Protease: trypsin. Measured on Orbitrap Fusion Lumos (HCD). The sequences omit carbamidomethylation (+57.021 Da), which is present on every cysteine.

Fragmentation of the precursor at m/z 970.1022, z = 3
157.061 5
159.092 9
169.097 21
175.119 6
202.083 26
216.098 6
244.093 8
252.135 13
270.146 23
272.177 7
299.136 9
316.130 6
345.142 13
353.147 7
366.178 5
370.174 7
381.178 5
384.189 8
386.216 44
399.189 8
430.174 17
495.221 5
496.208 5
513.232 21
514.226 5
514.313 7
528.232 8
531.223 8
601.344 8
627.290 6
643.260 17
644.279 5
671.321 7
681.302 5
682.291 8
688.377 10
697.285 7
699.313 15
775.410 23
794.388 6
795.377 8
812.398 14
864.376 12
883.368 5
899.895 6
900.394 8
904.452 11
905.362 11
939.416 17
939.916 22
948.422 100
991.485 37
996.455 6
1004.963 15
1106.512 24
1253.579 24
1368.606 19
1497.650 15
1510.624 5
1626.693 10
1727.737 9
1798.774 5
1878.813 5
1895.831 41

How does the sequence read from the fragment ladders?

Precursor (3+) at m/z 970.1022: neutral mass 2907.285 Da.

The y ions, taken from the C-terminus, build up from water plus a proton (19.018):
y1 175.119: +156.101 = R
y3 386.216: +211.097 = perhaps N + P (order unknown)
y4 514.313: +128.097 = K
y5 601.344: +87.031 = S
y6 688.377: +87.033 = S
y7 775.410: +87.033 = S
y8 904.452: +129.042 = E
y9 991.485: +87.033 = S
y10 1106.512: +115.027 = D
y11 1253.579: +147.067 = F
y12 1368.606: +115.027 = D
y13 1497.650: +129.044 = E
y14 1626.693: +129.043 = E
y15 1727.737: +101.044 = T
y16 1798.774: +71.037 = A
y17 1895.831: +97.057 = P
Mass difference, last y ion to MH+: 1012.46 = a gap that this step does not resolve

Beginning at a proton (1.007), read the b ions from the N-terminus:
b2 202.083: +201.076 = perhaps N + S (order unknown)
b3 299.136: +97.053 = P
b4 370.174: +71.038 = A
b 900.394: +530.220 = a gap that this step does not resolve

From b 900.394, y 1895.831 and the neutral mass: 113.07 = L/I

Together the steps give <gap 201.076>PA<gap 530.220>LPATEEDFDSESSSK<gap 211.097>R, with each open stretch written as its mass. Read L as L or I.

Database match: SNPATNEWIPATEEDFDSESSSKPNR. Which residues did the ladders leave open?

201.076: SN, 201.075 by calculation
530.220: TNEW, 530.213 by calculation
211.097: PN, 211.096 by calculation
The whole peptide comes to 2907.279 Da, against 2907.285 measured.

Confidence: confident
Fragment ions:
y17++	948.422
y3	386.216
y17	1895.831
y9	991.485
b2	202.083
y10	1106.512
y11	1253.579
y7	775.410
internal PAT	270.146
y17-H2O++ isotope	939.916
internal PA	169.097
internal PATNE	513.232
y12	1368.606
y17-H2O++	939.416
internal PATEED	643.260
internal NEW	430.174
y18++	1004.963
y13	1497.650
internal PATNEW	699.313
internal PAT-H2O	252.135
internal TNE	345.142
y15++	864.376
y8	904.452
y6	688.377
y14	1626.693
imm. W	159.092
y15	1727.737
b3	299.136
internal TNEW	531.223
internal PATEE	528.232
y5	601.344
internal NPAT	384.189
internal NE	244.093
internal PATE	399.189
b8	900.394
y4	514.313
b7-NH3	697.285
b4-NH3	353.147
b4	370.174
internal TN	216.098
b9-NH3	996.455
y16++	899.895
y11++	627.290
internal EW	316.130
y1	175.119
y17-NH3	1878.813
y16	1798.774
b8-NH3	883.368